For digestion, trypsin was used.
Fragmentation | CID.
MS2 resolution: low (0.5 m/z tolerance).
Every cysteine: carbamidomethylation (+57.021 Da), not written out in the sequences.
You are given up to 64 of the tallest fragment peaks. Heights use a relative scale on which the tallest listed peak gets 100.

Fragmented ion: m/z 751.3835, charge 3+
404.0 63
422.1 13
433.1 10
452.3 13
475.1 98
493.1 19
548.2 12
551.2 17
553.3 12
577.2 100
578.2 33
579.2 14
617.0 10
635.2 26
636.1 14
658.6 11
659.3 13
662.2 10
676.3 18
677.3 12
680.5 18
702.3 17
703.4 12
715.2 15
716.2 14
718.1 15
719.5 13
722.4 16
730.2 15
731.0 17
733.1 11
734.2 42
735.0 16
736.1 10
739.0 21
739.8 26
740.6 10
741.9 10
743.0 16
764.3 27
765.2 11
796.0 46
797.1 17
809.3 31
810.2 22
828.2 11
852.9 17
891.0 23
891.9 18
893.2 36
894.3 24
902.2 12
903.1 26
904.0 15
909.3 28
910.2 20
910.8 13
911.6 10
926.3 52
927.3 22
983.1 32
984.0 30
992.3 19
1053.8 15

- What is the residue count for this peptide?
  19 residues long.

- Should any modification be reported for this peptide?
  Modifications to report: none.

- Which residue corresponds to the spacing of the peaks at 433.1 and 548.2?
  Here the gap is 115.1, a match for aspartate (D) with its residue mass of 115.0.

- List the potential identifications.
  WTCTLFKPILVEESDGTQK
Estimated probability: 0.99

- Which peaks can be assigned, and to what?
  433.1 (y4), 548.2 (y5), 635.2 (y6), 764.3 (y7), 893.2 (y8), 992.3 (y9), 553.3 (y10++), 722.4 (y13++), 796.0 (y14++), 903.1 (y16++), 983.1 (y17++), 662.2 (b5), 680.5 (b11++), 809.3 (b6 or b13++), 852.9 (b14++ or y15++), 636.1 (y6 M+1), 765.2 (y7 M+1), 894.3 (y8 M+1)

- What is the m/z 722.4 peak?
  The m/z 722.4 peak is y13++, meaning the last 13 residues (KPILVEESDGTQK), charge 2+.